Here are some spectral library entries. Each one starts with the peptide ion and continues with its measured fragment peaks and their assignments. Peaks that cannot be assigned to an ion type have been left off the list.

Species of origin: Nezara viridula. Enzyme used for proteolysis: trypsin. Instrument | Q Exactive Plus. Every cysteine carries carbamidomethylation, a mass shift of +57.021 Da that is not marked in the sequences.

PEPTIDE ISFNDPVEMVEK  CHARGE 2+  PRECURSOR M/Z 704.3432
```text
(831.427 100) y7
(120.081 91) Imm-F
(1060.497 33) y9
(946.454 28) y8
(207.113 26) internal-SF-CO
(201.123 25) b2
(1294.595 25) y11
(173.128 23) a2
(262.119 18) internal-FN
(377.145 18) internal-FND
(506.264 17) y4
(635.303 17) y5
(1207.568 17) y10
(129.102 16) y1-H2O
(375.223 14) y3
(330.180 14) b3-H2O
(235.108 12) internal-SF
(326.170 12) internal-PVE
(276.155 11) y2
(734.376 11) y6
(464.176 11) internal-SFND
(457.215 10) internal-PVEM
(556.282 9) internal-PVEMV
(183.113 9) b2-H2O
(147.113 9) y1
(258.144 9) y2-H2O
(416.217 7) y7²⁺
(130.086 7) y1-NH3
(217.097 6) internal-SF-H2O
(349.150 6) internal-SFN
(1043.465 6) y9-NH3
(197.128 6) internal-PV
(577.261 5) b5
(102.055 5) Imm-E
(230.077 5) internal-ND
(360.157 4) internal-VEM
(234.124 3) internal-FN-CO
(1277.579 3) y11-NH3
(685.317 2) internal-PVEMVE
(441.198 2) internal-DPVE
(169.134 2) internal-PV-CO
(229.118 1) internal-VE
```
Certainty: almost certain

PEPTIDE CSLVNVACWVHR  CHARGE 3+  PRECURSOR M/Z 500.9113
```text
(757.354 100) y5
(828.392 92) y6
(597.324 55) y4
(133.043 54) a1
(175.118 45) y1
(312.177 39) y2
(411.245 38) y3
(214.118 33) internal-VN
(220.074 32) a2
(361.153 31) b3
(159.091 31) Imm-W
(343.142 29) b3-H2O
(248.069 27) b2
(574.263 27) b5
(1041.502 25) y8
(186.123 24) internal-VN-CO
(521.255 21) y8²⁺
(570.789 20) y9²⁺
(927.462 19) y7
(414.699 19) y6²⁺
(185.164 16) internal-LV-CO
(379.179 15) y5²⁺
(201.123 14) internal-SL
(327.202 14) internal-LVN
(230.059 14) b2-H2O
(313.185 14) internal-VNV
(173.128 12) internal-SL-CO
(556.253 12) b5-H2O
(460.222 12) b4
(673.336 11) b6
(213.159 10) internal-LV
(110.071 9) Imm-H
(557.243 9) b5-NH3
(627.328 7) y10²⁺
(295.152 7) y2-NH3
(656.304 7) b6-NH3
(464.233 7) y7²⁺
(290.653 6) y4-NH3²⁺
(512.741 6) y8-NH3²⁺
(285.155 6) internal-NVA
(319.123 6) internal-CW-CO
(299.166 3) y4²⁺
(655.326 3) b6-H2O
(740.325 3) y5-NH3
(811.367 3) y6-NH3
(744.365 3) b7
(156.593 3) y2²⁺
(394.217 3) y3-NH3
(232.074 3) internal-AC
(347.118 2) internal-CW
(158.091 2) y1-NH3
```
Certainty: almost certain

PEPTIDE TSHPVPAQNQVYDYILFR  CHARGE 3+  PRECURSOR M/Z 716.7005
```text
(989.507 100) y7
(522.267 40) b5
(1088.576 40) y8
(711.419 35) y5
(826.445 31) y6
(818.412 27) b8
(690.358 20) b7
(530.763 20) b10²⁺
(405.214 14) y6-NH3²⁺
(326.146 14) b3
(435.271 14) y3
(243.108 12) internal-QN
(539.254 11) internal-PAQNQ
(297.154 11) internal-PAQ
(1060.521 11) b10
(548.356 10) y4
(175.119 9) y1
(322.187 9) y2
(466.733 9) b9²⁺
(409.710 6) b8²⁺
(411.197 5) internal-PAQN
(169.097 3) internal-PA
(458.222 3) b9-NH3²⁺
(580.299 3) b11²⁺
(1159.581 3) b11
(494.270 3) a5
(1330.670 3) y10
(1216.626 3) y9
(197.128 2) internal-PV
(572.289 2) b11-NH3²⁺+i
(396.225 2) internal-VPAQ
(169.133 2) internal-PV-CO
(1043.488 2) b10-NH3
(442.160 2) internal-YDY
(310.163 2) b6²⁺
(571.783 2) b11-NH3²⁺
(790.418 2) a8
(279.099 2) internal-YD
(305.161 2) y2-NH3
```
Certainty: almost certain

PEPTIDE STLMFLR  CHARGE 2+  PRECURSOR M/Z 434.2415
```text
(86.097 100) Imm-L/I
(566.311 99) y4
(679.394 71) y5
(161.092 52) a2
(189.087 40) b2
(284.160 30) b3-H2O
(175.119 24) y1
(171.076 16) b2-H2O
(217.136 13) internal-LM-CO
(187.144 12) internal-TL-CO
(288.202 10) y2
(271.176 9) y2-NH3
(120.081 7) Imm-F
(425.235 6) prec-H2O²⁺
(302.171 6) b3
(197.129 6) internal-TL-H2O
(245.131 6) internal-LM
(104.053 6) Imm-M
(418.245 5) y3-NH3
(74.060 5) Imm-T
(215.138 5) internal-TL
(392.197 5) internal-LMF
(279.115 4) internal-MF
(233.164 4) internal-FL-CO
(261.159 3) internal-FL
(158.092 3) y1-NH3
(549.288 3) y4-NH3
(662.362 2) y5-NH3
(251.122 1) internal-MF-CO
(780.438 1) y6
```
Certainty: almost certain